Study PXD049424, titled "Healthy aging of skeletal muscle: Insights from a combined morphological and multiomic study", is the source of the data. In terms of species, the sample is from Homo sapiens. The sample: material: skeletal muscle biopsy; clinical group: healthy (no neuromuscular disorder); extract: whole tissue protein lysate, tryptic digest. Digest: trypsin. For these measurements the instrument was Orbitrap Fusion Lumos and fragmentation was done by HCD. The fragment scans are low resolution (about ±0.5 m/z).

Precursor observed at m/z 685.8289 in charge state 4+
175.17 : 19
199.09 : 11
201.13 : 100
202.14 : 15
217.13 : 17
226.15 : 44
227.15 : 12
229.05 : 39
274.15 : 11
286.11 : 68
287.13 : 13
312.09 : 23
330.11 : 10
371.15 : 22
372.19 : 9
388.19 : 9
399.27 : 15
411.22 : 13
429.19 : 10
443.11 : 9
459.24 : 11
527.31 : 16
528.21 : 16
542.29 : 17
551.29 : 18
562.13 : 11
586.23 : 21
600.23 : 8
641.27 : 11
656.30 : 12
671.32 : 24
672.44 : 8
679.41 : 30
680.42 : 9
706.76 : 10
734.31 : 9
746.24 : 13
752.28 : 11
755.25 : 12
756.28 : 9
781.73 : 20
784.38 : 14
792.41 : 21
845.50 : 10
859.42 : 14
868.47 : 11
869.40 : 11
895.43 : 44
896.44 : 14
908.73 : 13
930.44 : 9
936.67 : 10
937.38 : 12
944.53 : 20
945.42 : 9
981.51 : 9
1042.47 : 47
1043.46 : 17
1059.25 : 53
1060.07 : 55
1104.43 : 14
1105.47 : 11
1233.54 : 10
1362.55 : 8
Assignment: DLGIPKPFGPQVEEEC[Carbamidomethyl]C[Carbamidomethyl]LEMHVR
ID confidence: almost certain, 99%
Other possibilities: none in contention
PTMs: carbamidomethylation on C16 and carbamidomethylation on C17; Error: +1.7 ppm; Matched intensity: 42%; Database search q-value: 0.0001; Source protein: Protein-arginine deiminase type-2 (PADI2, Q9Y2J8); Protein positions: 597-619; Precursor neutral mass: 2739.286 Da; Order not fixed by the main ion series: D1-L2, P5-K6, P7-F8, P10-V12
Explained peaks:
y1 175.17
a2 201.13
b2 229.05
y2 274.15
b3 286.11
b4 399.27
y3 411.22
y4 542.29
y5 671.32
y5 M+1 672.44
y11(2+) 746.24
y6 784.38
b8 868.47
y14(2+) 908.73
y15(2+) 937.38
y7 944.53
y7 M+1 945.42
y17(2+) 1059.25
y8 1104.43
y8 M+1 1105.47
y9 1233.54
y10 1362.55